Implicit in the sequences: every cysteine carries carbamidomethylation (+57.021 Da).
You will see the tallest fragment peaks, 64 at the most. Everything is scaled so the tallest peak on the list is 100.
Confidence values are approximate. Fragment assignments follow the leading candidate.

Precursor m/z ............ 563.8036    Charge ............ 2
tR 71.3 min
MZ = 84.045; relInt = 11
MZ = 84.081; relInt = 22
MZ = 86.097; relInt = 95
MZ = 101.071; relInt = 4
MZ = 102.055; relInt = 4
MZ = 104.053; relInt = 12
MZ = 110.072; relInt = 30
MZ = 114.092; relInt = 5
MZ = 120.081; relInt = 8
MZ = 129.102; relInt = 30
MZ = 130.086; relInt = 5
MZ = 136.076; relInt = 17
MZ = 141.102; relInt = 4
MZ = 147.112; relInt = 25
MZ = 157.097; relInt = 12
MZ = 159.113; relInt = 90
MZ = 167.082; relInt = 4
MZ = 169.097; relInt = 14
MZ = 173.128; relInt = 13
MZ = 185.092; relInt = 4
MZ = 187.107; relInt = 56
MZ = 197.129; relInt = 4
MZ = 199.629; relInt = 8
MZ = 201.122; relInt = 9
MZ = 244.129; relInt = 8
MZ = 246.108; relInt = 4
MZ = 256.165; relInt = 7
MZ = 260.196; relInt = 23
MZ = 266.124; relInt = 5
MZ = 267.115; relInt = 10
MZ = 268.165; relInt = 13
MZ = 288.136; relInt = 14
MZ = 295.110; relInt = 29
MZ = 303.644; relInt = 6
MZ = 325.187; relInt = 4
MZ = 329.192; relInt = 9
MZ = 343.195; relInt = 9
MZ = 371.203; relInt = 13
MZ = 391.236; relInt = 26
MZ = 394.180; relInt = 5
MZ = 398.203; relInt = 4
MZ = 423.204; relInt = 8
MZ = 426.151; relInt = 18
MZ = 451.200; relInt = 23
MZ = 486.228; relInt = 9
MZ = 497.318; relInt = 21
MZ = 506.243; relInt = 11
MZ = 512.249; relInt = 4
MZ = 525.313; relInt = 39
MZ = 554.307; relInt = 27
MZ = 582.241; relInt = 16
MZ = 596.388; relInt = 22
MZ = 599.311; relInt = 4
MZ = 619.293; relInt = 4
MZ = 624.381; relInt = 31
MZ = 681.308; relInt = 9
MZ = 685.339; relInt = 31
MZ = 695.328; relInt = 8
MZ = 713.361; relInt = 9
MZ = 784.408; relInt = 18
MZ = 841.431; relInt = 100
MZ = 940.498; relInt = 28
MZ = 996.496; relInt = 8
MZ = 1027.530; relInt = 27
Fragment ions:
84.08  K-NH3 immonium
86.10  L/I immonium
104.05  M immonium
129.10  y1-H2O
130.09  y1-NH3
136.08  Y immonium
147.11  y1
157.10  VG internal
159.11  a2
169.10  b2-H2O
187.11  b2
244.13  SVG internal
256.17  VGV internal
260.20  y2
267.12  MY-CO internal
268.17  b3-H2O
288.14  GVM internal
295.11  MY internal
325.19  b4-H2O
343.20  b4
391.24  y3
394.18  VMY internal
426.15  MYM internal
451.20  GVMY internal
685.34  y5
784.41  y6
841.43  y7
940.50  y8
1027.53  y9
ID: VSVGVMYMIK
Posterior probability: 0.99
Lower-ranked matches: none
Mods: none | Chemical formula: C51H87N11O13S2 | Theoretical neutral mass: 1125.5926 Da | Precursor error: +0.0 ppm | Intensity explained: 67% | Bond coverage: 8 of 9 | Source protein: DNA-directed RNA polymerase subunit beta (rpoB, Q8DS46) | Position in protein: 1026-1035 | Protein's organism: Streptococcus mutans | Observed mass: 1125.593 Da
Looks chimeric with: ARTPVVLSGTVDLEHQLPSVNIDHSK [z=5] - b3 329.19, y3 371.20, y4 486.23, b5 525.31, y5 599.31, b6 624.38, y6 713.36

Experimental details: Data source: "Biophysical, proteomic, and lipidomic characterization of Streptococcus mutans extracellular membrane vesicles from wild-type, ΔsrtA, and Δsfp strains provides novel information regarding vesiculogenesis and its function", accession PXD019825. Source species: Streptococcus mutans serotype C. Sample details: material: cytoplasmic membrane; medium: Terleckyj defined medium; genotype: sfp deletion. Digestion: trypsin. The instrument in this experiment was Q Exactive HF.